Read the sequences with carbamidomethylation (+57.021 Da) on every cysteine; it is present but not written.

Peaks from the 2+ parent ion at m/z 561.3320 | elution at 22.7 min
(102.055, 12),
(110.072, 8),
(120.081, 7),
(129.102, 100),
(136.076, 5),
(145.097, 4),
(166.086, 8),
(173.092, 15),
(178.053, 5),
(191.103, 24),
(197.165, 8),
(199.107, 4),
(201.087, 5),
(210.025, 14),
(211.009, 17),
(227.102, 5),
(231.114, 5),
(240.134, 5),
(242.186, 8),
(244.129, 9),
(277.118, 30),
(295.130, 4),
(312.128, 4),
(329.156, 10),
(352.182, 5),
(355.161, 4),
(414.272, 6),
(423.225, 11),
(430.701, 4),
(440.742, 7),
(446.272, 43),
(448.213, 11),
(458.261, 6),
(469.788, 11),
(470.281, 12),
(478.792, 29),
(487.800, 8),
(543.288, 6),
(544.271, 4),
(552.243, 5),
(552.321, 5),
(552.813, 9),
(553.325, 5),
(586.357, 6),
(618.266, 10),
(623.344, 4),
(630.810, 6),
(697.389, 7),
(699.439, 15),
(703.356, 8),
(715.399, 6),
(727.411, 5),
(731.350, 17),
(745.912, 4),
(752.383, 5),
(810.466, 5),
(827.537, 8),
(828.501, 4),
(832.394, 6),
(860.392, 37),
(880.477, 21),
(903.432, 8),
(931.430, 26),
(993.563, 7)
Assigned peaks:
| m/z | ion |
|---|---|
| 166.086 | y1+ |
| 295.130 | y2+ |
| 423.225 | y3+ |
| 623.344 | y5+ |
| 752.383 | y6+ |
| 880.477 | y7+ |
| 440.742 | y7++ |
| 993.563 | y8+ |
| 242.186 | b2+ |
| 699.439 | b6+ |
| 827.537 | b7+ |
| 414.272 | b7++ |
| 478.792 | b8++ |
| 277.118 | y2-H2O+ |
| 469.788 | b8-H2O++ |
| 470.281 | b8-NH3++ |
| 552.321 | prec-H2O++ |
| 552.813 | prec-NH3++ |
| 458.261 | int(KETV) |
| 102.055 | E immonium |
| 120.081 | F immonium |
Proposed peptide: KIKETVKEF
Posterior probability: 0.99
Molecular formula: C52H88N12O15
Cleavages seen: 7 of 8
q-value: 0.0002
Taxon: Homo sapiens
Neutral mass: 1120.649 Da
Order taken from the database: T5-V6

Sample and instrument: The sample was obtained from Homo sapiens. Peptides were generated by digestion with chymotrypsin. The instrument in this experiment was Q Exactive Plus; ions were fragmented by HCD.